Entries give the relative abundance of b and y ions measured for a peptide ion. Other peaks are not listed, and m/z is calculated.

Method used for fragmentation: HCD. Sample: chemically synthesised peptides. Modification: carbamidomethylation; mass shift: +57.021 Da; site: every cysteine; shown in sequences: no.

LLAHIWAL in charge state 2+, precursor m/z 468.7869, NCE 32
132.102 999 y1
203.139 360 y2
227.175 90 b2
435.271 689 b4
548.355 440 b5
710.398 110 y6
734.435 300 b6
805.472 310 b7
823.482 100 y7

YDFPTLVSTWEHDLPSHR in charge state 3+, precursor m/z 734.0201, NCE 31
175.119 320 y1
279.098 999 b2
399.210 70 y3
426.166 90 b3
431.220 130 y7^2
495.741 40 y8^2
496.263 649 y4
588.781 120 y9^2
609.347 549 y5
639.305 110 y10^2
682.821 509 y11^2
724.374 280 y6
732.355 470 y12^2
737.350 20 b6
788.897 370 y13^2
839.421 450 y14^2
861.433 400 y7
887.947 749 y15^2
961.481 150 y16^2
990.475 280 y8
1018.995 60 y17^2
1176.554 210 y9
1277.602 120 y10
1364.634 300 y11
1463.703 110 y12

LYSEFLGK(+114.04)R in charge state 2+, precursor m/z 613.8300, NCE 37
175.119 150 y1
277.155 130 b2
364.187 20 b3
417.257 60 y2
474.278 380 y3
493.229 10 b4
587.362 340 y4
734.431 440 y5
863.473 200 y6
950.505 999 y7
1113.569 150 y8